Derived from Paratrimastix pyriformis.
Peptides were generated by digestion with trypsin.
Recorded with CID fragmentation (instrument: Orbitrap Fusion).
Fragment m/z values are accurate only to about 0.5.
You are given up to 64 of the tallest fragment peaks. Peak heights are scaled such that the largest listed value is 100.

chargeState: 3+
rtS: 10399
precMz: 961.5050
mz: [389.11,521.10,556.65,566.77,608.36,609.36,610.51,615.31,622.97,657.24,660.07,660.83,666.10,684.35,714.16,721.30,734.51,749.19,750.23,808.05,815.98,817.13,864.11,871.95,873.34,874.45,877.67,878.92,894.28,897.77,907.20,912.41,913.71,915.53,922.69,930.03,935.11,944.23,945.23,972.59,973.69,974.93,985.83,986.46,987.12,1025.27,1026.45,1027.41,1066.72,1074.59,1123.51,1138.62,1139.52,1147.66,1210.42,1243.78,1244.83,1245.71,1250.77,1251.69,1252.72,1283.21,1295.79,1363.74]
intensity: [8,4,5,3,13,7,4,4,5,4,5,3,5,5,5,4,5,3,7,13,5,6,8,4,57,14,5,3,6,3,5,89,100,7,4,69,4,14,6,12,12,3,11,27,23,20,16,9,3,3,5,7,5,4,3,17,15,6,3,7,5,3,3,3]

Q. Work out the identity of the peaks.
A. {"608.36": "b4", "684.35": "y6", "864.11": "b15-H2O++", "873.34": "b15++", "912.41": "y8", "972.59": "b8", "986.46": "b17++", "1138.62": "y10", "1139.52": "y10 isotope", "1243.78": "b11", "1244.83": "b11 isotope", "1251.69": "y11", "1252.72": "y11 isotope"}

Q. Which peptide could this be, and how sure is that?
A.
1. [+229.1629]-SFGSPPAVTGISWDLLLPMGSTYTR (confident)